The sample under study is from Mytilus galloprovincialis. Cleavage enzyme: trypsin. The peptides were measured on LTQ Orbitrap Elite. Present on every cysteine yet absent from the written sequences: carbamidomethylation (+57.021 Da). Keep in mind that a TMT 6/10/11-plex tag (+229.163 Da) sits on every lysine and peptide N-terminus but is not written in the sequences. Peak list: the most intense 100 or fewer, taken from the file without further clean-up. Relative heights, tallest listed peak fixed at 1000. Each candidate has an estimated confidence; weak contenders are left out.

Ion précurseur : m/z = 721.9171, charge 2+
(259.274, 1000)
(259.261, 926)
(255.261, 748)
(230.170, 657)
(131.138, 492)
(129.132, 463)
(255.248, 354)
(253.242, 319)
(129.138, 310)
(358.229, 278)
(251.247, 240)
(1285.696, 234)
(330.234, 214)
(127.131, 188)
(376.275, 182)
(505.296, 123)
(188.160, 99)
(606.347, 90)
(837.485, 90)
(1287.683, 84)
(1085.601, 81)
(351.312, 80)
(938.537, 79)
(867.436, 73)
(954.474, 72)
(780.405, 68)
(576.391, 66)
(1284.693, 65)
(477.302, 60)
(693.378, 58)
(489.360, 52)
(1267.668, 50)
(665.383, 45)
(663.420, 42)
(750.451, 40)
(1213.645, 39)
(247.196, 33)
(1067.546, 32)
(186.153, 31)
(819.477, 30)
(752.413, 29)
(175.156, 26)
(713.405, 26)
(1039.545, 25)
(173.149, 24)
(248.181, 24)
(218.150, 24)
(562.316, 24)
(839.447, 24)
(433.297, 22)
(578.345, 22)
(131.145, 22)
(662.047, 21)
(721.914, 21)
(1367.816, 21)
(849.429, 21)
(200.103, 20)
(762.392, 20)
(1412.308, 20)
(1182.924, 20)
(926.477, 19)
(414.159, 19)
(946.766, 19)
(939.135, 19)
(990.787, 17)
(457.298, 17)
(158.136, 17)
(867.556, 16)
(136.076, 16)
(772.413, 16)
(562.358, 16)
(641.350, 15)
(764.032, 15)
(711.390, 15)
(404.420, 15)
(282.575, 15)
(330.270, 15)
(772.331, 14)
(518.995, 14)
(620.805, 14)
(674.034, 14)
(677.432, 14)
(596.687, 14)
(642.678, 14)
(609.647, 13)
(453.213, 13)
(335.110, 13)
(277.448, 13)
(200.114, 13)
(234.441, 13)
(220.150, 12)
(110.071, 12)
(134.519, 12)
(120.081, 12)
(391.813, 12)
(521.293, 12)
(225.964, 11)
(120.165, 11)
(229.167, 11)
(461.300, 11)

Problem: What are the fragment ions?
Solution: 376.28 (y1), 489.36 (y2), 576.39 (y3), 663.42 (y4), 750.45 (y5), 837.49 (y6), 938.54 (y7), 1085.60 (y8), 358.23 (b1), 505.30 (b2), 606.35 (b3), 693.38 (b4), 780.41 (b5), 867.44 (b6), 954.47 (b7), 1067.55 (b8), 819.48 (y6-H2O), 762.39 (b5-H2O), 849.43 (b6-H2O), 330.23 (a1), 477.30 (a2), 578.35 (a3), 665.38 (a4), 752.41 (a5), 839.45 (a6), 926.48 (a7), 713.41 (precursor-NH3++), 721.91 (precursor++), 120.08 (imm F), 230.17 (whole tag), 127.13 (reporter ion), 129.13 (reporter ion), 129.14 (reporter ion), 131.14 (reporter ion), 131.15 (reporter ion)

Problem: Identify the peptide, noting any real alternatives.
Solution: QFTSSSSIK, confident